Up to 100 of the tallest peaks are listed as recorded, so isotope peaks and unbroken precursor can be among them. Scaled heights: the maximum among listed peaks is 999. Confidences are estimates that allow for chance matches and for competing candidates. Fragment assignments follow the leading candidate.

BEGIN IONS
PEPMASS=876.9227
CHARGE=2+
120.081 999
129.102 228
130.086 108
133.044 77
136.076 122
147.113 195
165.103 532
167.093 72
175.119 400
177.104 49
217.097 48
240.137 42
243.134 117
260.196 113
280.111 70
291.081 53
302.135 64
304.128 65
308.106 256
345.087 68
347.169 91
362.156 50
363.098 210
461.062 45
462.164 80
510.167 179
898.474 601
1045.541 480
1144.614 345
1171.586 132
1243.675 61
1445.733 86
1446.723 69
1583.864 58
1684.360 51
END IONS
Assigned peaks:
- 175.119: y1
- 347.169: y3
- 898.474: y8
- 1045.541: y9
- 1144.614: y10
- 1243.675: y11
- 1445.733: y13
- 308.106: b2
- 510.167: b4
- 280.111: a2
- 302.135: internal-SDV
- 345.087: internal-C[+57.0215]SD-H2O
- 363.098: internal-C[+57.0215]SD
- 462.164: internal-C[+57.0215]SDV
- 120.081: immonium F
- 133.044: immonium C(cam)
What it could be:
1. FC[+57.0215]SDVVFPLNQVGDR (99%)
Chemical formula: C77H117N21O24S
Calculated monoisotopic mass: 1751.8301 Da
Precursor mass error: +0.4 ppm
Intensity explained: 65%
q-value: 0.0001
Protein: 3-methylmercaptopropionyl-CoA dehydrogenase (acaD, Q0KEG1)
Location: 49-63
Protein's organism: Cupriavidus necator
Observed mass: 1751.831 Da
Residues whose order the peaks leave open: F1-C2, S3-D4, P8-V12, G13-D14

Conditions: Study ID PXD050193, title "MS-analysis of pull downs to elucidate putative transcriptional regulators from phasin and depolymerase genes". The sample is from Cupriavidus necator H16. Recorded for this sample: strain: Re2058/pCB113 (derived from H16); material: promoter pull-down eluate from crude protein extract; medium: mineral salts medium with canola oil and urea; treatment: promoter DNA pull-down. The digestion used trypsin. The data come from Q Exactive HF. The software merged each recognised isotope cluster into one peak at charge 1.